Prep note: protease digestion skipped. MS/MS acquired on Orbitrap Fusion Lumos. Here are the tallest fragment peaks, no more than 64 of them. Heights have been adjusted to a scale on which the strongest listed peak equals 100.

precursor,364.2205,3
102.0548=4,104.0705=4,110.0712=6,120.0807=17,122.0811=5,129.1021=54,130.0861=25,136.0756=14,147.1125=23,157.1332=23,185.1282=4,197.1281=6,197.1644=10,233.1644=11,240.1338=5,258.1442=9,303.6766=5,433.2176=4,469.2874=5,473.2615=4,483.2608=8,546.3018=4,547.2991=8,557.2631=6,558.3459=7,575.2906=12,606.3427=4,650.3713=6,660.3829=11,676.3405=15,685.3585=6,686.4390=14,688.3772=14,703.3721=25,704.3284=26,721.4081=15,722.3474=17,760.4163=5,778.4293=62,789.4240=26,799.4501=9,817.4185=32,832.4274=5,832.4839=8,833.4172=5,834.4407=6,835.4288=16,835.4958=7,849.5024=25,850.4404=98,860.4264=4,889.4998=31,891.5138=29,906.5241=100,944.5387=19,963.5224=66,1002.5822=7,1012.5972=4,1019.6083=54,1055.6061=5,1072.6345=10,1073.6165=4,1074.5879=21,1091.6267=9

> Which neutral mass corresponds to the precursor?
The calculation (m/z − 1.00728) × 3 returns 1089.640 Da.

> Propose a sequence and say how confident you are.
ALATRFRQK 95%

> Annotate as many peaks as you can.
y1 147.1125, y6 835.4958, y7 906.5241, y8 1019.6083, b2 185.1282, b6 660.3829, b8 944.5387, y1-H2O 129.1021, y1-NH3 130.0861, y2-NH3 258.1442, y7-NH3 889.4998, y8-NH3 1002.5822, b7-NH3 799.4501, a2 157.1332, imm F 120.0807

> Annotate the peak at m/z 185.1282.
m/z 185.1282 is b2: the first 2 residues (AL), charge 1+.

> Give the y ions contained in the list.
y1, y6, y7 and y8.